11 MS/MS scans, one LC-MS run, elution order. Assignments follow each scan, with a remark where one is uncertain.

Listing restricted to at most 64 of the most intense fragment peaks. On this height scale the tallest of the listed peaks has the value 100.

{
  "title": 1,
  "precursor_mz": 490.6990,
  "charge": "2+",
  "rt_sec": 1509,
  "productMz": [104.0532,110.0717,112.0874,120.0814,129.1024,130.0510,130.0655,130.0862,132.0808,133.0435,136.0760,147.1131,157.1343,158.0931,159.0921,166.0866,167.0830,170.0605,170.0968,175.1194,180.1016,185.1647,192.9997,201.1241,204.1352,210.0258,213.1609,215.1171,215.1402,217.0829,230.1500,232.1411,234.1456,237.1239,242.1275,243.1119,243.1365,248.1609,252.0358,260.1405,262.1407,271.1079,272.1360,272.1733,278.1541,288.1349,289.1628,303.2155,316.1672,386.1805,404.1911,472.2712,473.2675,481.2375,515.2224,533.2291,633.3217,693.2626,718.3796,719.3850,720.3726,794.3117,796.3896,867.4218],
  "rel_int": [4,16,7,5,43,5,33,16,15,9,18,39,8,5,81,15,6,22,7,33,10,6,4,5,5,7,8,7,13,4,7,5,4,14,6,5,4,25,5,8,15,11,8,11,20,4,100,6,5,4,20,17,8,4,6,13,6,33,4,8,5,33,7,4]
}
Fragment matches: y1 +R 175.1194, y2 +N 289.1628, y3 +N(deam) 404.1911, y4 +E 533.2291, y5 +C(cam) 693.2626, y6 +T 794.3117, b2 +WT 288.1349, y1-NH3 158.0931, y2-NH3 272.1360, y3-H2O 386.1805, y4-H2O 515.2224, a2 260.1405, imm. R-NH3 112.0874, imm. C(cam) 133.0435, imm. W 159.0921
Ranking:
  WTC(cam)EN(deam)NR (99%)
Modified residues: carbamidomethylation on C3 and deamidation on N5
Monoisotopic mass: 979.3818 Da
Error: +1.7 ppm
Cleavages seen: 6 of 6
Neutral mass: 979.383 Da

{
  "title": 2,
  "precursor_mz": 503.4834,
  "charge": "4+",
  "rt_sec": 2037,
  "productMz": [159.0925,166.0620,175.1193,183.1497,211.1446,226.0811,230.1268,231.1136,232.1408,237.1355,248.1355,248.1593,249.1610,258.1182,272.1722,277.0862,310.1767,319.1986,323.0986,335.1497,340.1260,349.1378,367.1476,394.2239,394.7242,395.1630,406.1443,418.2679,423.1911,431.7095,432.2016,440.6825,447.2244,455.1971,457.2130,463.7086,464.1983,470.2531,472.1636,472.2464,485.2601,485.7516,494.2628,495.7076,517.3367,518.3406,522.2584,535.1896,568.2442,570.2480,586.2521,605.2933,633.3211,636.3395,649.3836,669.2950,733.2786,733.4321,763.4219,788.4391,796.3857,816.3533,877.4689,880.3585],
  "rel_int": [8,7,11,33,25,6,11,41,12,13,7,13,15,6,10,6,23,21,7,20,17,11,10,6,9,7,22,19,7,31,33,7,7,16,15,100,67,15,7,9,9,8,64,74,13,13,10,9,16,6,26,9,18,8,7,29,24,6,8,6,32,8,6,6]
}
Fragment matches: y3 +HWK 470.2531, y4 +Y 633.3211, b10 2+ 568.2442, a2 249.1610, imm. W 159.0925
Ranking:
  LYGNNDHPHSQNYHWK with an M+1 precursor (40%)
Neutral mass: 2009.904 Da (M+1 peak)

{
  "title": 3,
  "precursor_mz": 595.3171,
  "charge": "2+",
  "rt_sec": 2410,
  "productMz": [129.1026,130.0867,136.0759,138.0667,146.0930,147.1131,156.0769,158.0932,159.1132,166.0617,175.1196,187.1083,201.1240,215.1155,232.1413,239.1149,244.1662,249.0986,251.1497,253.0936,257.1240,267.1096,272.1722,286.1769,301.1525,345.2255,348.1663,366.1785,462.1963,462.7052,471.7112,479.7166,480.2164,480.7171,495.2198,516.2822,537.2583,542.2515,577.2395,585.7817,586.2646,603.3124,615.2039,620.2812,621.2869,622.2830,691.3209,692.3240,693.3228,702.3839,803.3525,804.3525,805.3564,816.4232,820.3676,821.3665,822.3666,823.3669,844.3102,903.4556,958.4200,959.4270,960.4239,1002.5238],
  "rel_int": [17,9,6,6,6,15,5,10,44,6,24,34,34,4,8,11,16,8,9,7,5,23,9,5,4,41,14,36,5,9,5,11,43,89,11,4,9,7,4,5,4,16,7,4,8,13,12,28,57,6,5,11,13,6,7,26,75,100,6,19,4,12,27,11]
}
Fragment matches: y1 +K 147.1131, y2 +P 244.1662, y5 +SNA 516.2822, y6 +S 603.3124, y7 +V 702.3839, y8 +N 816.4232, y9 +S 903.4556, y10 +V 1002.5238, b2 +SV 187.1083, b3 +V 286.1769, y1-H2O 129.1026, y1-NH3 130.0867, a2 159.1132
Ranking:
  SVVSNVSSNAPK with an M+1 precursor (99%)
Modified residues: none
Monoisotopic mass: 1187.6146 Da
Cleavages seen: 8 of 11
Species: Bombyx mori
Neutral mass: 1188.620 Da (M+1 peak)

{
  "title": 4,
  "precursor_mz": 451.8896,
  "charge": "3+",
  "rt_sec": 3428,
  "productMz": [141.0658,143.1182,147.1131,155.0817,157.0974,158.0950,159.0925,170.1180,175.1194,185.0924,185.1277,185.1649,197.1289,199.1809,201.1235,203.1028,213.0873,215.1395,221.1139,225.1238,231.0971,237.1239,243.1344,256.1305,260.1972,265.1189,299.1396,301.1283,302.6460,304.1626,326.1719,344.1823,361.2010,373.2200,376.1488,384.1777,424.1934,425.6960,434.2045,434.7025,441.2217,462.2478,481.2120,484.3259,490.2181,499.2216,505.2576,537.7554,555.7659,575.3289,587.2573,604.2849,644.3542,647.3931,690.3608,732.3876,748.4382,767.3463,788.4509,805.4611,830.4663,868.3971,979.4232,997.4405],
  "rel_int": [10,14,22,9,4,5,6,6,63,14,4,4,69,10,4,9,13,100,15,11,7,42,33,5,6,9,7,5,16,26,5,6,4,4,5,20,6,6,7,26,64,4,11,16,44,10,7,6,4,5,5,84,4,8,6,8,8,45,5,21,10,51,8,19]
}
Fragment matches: y1 +R 175.1194, y2 +E 304.1626, y3 +H 441.2217, y3 2+ 221.1139, y4 +Y 604.2849, y4 2+ 302.6460, y5 +Y 767.3463, y5 2+ 384.1777, y6 +T 868.3971, y6 2+ 434.7025, y7 +E 997.4405, y7 2+ 499.2216, y8 2+ +L 555.7659, b2 +EL 243.1344, y1-NH3 158.0950, y3-NH3 424.1934, y4-NH3 587.2573, y6-H2O 2+ 425.6960, y7-H2O 979.4232, y7-H2O 2+ 490.2181, b2-H2O 225.1238, a2 215.1395, int(ET-CO) 203.1028, int(ET-H2O) 213.0873, int(ET) 231.0971, int(TY-CO) 237.1239, int(TY) 265.1189, int(YH) 301.1283, int(LET-H2O) 326.1719, int(LET) 344.1823
Ranking:
  ELLETYYHER with an M+1 precursor (99%)
Modified residues: none
Monoisotopic mass: 1351.6408 Da
Cleavages seen: 8 of 9
Species: Bombyx mori
Neutral mass: 1352.647 Da (M+1 peak)

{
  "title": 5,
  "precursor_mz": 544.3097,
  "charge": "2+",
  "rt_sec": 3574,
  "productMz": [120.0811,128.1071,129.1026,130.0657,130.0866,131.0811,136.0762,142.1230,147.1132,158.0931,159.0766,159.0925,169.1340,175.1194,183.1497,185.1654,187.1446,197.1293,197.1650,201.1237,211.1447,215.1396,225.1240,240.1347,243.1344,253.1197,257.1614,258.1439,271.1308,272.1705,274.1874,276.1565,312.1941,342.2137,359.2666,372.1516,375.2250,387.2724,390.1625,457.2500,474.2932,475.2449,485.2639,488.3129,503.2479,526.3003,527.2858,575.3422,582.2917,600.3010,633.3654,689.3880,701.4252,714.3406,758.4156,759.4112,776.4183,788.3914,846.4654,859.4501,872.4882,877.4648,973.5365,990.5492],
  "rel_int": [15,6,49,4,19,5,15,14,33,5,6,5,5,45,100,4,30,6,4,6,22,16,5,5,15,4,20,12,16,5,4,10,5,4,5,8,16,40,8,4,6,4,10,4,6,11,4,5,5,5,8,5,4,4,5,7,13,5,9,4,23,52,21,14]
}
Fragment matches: y1 +K 147.1132, y3 +LV 359.2666, y4 +D 474.2932, y6 +NL 701.4252, y8 +GN 872.4882, y9 +T 973.5365, b2 +IT 215.1396, y1-H2O 129.1026, y1-NH3 130.0866, y6-H2O 2+ 342.2137, b2-H2O 197.1293, a2 187.1446
Ranking:
  ITGNNLDLVK with an M+1 precursor (90%)
Modified residues: none
Monoisotopic mass: 1085.6081 Da
Cleavages seen: 6 of 9
Neutral mass: 1086.605 Da (M+1 peak)

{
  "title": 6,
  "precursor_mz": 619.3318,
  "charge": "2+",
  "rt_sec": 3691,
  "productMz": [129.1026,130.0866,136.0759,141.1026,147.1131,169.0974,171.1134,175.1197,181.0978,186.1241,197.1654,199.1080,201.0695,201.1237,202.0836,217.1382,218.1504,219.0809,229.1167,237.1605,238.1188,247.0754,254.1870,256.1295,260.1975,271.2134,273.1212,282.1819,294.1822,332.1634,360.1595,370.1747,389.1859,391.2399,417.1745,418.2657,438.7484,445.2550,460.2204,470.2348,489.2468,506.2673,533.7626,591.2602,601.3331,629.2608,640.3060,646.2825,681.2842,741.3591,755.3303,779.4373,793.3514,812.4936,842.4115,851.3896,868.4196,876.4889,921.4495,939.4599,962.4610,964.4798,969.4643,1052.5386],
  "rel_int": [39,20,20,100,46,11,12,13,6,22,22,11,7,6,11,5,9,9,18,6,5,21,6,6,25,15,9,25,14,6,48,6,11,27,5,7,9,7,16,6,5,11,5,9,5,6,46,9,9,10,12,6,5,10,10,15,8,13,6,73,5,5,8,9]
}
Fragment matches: y1 +K 147.1131, y2 +F 294.1822, y6 741.3591, y7 +T 842.4115, y8 +P 939.4599, y8 2+ 470.2348, y9 +L 1052.5386, y1-H2O 129.1026, y1-NH3 130.0866, y8-H2O 921.4495, b2-NH3 282.1819, a2 271.2134, int(PTG-H2O) 238.1188, int(PTG) 256.1295, int(TGN) 273.1212, int(PTGN) 370.1747, int(PTGNFE) 646.2825
Ranking:
  K(cam)LPTGNFEFK (50%)
  (cam)-KLPTGNFEFK (40%)
Localization is not certain.
Neutral mass: 1236.649 Da

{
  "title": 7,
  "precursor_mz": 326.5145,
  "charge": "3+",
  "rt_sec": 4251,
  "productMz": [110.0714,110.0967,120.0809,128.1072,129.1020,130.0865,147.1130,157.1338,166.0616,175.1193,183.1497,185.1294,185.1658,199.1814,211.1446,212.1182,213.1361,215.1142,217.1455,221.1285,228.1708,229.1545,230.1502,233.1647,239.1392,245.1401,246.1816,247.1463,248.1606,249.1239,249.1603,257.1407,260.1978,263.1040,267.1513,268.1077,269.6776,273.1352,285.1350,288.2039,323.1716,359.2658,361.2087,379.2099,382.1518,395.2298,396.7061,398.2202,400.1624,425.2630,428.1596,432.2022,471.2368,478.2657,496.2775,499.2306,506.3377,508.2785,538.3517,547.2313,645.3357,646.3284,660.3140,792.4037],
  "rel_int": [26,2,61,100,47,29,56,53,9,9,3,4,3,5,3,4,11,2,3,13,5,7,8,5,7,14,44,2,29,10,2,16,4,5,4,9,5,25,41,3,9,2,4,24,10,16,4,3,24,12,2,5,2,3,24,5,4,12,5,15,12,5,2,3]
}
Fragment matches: y1 +K 147.1130, y2 +V 246.1816, y3 +D 361.2087, y4 +F 508.2785, y5 +H 645.3357, y5 2+ 323.1716, y6 +F 792.4037, y6 2+ 396.7061, b2 +AI 185.1294, y1-H2O 129.1020, y1-NH3 130.0865, y2-H2O 228.1708, y2-NH3 229.1545, a2 157.1338, int(IFH) 398.2202, int(HFD) 400.1624, int(FHF) 432.2022, int(HFDV) 499.2306, int(FHFD) 547.2313, imm. H 110.0714, imm. F 120.0809
Ranking:
  AIFHFDVK with an M+1 precursor (99%)
Modified residues: none
Monoisotopic mass: 975.5178 Da
Cleavages seen: 6 of 7
Species: Bombyx mori
Neutral mass: 976.522 Da (M+1 peak)

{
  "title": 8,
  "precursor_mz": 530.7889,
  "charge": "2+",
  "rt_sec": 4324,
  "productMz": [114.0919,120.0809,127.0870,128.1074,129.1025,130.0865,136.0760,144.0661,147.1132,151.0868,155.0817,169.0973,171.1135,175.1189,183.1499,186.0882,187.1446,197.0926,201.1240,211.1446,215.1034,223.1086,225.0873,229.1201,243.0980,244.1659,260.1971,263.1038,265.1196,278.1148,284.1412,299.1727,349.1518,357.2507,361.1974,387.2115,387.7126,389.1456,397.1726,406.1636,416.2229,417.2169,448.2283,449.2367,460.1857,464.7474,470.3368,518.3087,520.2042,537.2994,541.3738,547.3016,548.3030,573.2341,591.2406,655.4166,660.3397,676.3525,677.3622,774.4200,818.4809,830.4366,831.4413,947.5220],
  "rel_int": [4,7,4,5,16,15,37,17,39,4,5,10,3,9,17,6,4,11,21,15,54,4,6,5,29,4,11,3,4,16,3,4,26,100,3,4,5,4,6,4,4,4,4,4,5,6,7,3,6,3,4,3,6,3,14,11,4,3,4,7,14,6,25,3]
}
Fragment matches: y1 +K 147.1132, y2 +L 260.1971, y3 +P 357.2507, y4 +I 470.3368, y5 +A 541.3738, y6 +N 655.4166, y7 +Y 818.4809, y8 +E 947.5220, b2 +(ac)-AE 243.0980, b3 +Y 406.1636, b4 +N 520.2042, b5 +A 591.2406, y1-H2O 129.1025, y1-NH3 130.0865, b2-H2O 225.0873, b5-H2O 573.2341, a2 215.1034, int(IP-CO) 183.1499, int(NA) 186.0882, int(IP) 211.1446, int(YN) 278.1148, int(NAI) 299.1727, int(YNA) 349.1518, imm. Y 136.0760
Ranking:
  (ac)-AEYNAIPLK (90%)
Modified residues: acetylation on the N-terminus
Monoisotopic mass: 1059.5601 Da
Error: +3.0 ppm
Cleavages seen: 8 of 8
Species: Bombyx mori
Neutral mass: 1059.563 Da

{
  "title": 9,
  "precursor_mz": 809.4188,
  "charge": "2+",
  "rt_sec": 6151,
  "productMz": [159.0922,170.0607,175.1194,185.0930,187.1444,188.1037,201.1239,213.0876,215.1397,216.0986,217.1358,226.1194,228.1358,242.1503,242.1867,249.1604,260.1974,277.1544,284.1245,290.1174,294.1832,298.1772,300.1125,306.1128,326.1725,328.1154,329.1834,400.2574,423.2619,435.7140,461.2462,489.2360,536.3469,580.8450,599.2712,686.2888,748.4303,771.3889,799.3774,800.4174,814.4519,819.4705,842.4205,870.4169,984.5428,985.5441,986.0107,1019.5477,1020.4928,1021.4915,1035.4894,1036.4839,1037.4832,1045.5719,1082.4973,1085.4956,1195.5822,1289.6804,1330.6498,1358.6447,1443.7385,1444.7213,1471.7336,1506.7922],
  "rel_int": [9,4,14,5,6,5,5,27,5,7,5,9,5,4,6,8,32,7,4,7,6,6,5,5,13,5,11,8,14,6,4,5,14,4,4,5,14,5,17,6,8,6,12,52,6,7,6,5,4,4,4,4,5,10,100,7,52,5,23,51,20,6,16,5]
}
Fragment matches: y2 +LK 260.1974, y3 +Y 423.2619, y4 +L 536.3469, y6 +PD 748.4303, y7 +A 819.4705, b2 +C(pyrocam)R 300.1125, b5 +EGL 599.2712, b6 +S 686.2888, b7 +L 799.3774, b8 +A 870.4169, b8 2+ 435.7140, b10 +PD 1082.4973, b11 +L 1195.5822, b12 +Y 1358.6447, b13 +L 1471.7336, y2-H2O 242.1867, a7 771.3889, a8 842.4205, a12 1330.6498, a13 1443.7385, precursor-H2O 2+ 800.4174, int(PD-CO) 185.0930, int(LS) 201.1239, int(PD) 213.0876, int(LY-CO) 249.1604, int(LY) 277.1544, int(APD) 284.1245, int(PDL) 326.1725, int(PDLY) 489.2360
Ranking:
  C(pyrocam)REGLSLAPDLYLK (75%)
Neutral mass: 1616.823 Da

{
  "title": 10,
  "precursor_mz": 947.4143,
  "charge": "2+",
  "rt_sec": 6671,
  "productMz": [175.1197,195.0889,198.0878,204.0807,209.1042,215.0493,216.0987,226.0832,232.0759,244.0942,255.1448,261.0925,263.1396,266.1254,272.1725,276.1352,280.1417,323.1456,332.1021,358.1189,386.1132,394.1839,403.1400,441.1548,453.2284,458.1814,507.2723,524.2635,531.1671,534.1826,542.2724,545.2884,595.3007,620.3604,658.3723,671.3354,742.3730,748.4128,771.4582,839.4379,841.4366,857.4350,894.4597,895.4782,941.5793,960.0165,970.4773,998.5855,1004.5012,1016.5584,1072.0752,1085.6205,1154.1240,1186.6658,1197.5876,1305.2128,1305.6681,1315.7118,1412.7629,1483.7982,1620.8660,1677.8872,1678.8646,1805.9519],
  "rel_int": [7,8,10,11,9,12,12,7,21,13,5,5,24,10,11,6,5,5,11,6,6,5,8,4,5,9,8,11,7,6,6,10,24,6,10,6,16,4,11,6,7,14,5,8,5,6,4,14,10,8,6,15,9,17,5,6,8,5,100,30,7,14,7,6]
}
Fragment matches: y2 +PF 263.1396, y5 +HAA 542.2724, y8 +PAF 857.4350, y9 +F 1004.5012, b2 +NE 244.0942, b5 +DGD 531.1671, b2-H2O 226.0832, a2 216.0987
Ranking:
  NEDGDMEVFPAFHAAPF (90%)
Modified residues: none
Monoisotopic mass: 1892.8039 Da
Error: +5.3 ppm
Cleavages seen: 6 of 16
Species: Bombyx mori
Neutral mass: 1892.814 Da
Peptide ends: one end was not made by the enzyme

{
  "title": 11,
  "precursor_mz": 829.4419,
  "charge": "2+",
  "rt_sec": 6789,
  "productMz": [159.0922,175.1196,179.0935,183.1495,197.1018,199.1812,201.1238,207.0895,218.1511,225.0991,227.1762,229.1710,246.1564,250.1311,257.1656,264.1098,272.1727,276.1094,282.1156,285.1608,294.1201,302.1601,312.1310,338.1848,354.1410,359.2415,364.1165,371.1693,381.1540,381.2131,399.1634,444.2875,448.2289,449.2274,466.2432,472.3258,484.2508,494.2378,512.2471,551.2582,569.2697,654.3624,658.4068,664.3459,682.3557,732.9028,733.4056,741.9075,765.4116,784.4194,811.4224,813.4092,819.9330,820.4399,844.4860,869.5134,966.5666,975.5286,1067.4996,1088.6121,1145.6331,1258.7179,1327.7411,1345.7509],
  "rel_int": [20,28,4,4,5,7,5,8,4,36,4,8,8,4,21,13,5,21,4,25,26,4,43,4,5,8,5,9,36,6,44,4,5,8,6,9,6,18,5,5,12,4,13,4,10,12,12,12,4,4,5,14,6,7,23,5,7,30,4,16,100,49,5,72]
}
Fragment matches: y1 +R 175.1196, y2 +A 246.1564, y3 +L 359.2415, y4 +L 472.3258, y5 +W 658.4068, y6 +W 844.4860, y7 +M 975.5286, y8 +L 1088.6121, y9 +G 1145.6331, y10 +I 1258.7179, y11 +S 1345.7509, y12 2+ +H 741.9075, b3 +SSH 312.1310, b4 +S 399.1634, b5 +I 512.2471, b6 +G 569.2697, b7 +L 682.3557, y11-H2O 1327.7411, y12-H2O 2+ 732.9028, b3-H2O 294.1201, b4-H2O 381.1540, b5-H2O 494.2378, b6-H2O 551.2582, b7-H2O 664.3459, a4 371.1693, a5 484.2508, a7 654.3624, precursor-H2O 2+ 819.9330, int(LL-CO) 199.1812, int(SI) 201.1238, int(SH-H2O) 207.0895, int(SH) 225.0991, int(LL) 227.1762, int(HSI) 338.1848, imm. W 159.0922, y12-H2O 2+ isotope 733.4056, precursor-H2O 2+ isotope 820.4399
Ranking:
  SSHSIGLMWWLLAR with an M+1 precursor (99%)
Modified residues: none
Monoisotopic mass: 1655.8606 Da
Cleavages seen: 12 of 13
Neutral mass: 1656.869 Da (M+1 peak)

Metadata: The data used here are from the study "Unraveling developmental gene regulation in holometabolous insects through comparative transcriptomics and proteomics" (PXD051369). In terms of species, the sample is from Bombyx mori. Recorded for this sample: material: whole animal; time: pupa, day 3 post-pupation; stage: pupa. Digest: trypsin. The spectra come from Orbitrap Exploris 480, and fragmentation was by HCD.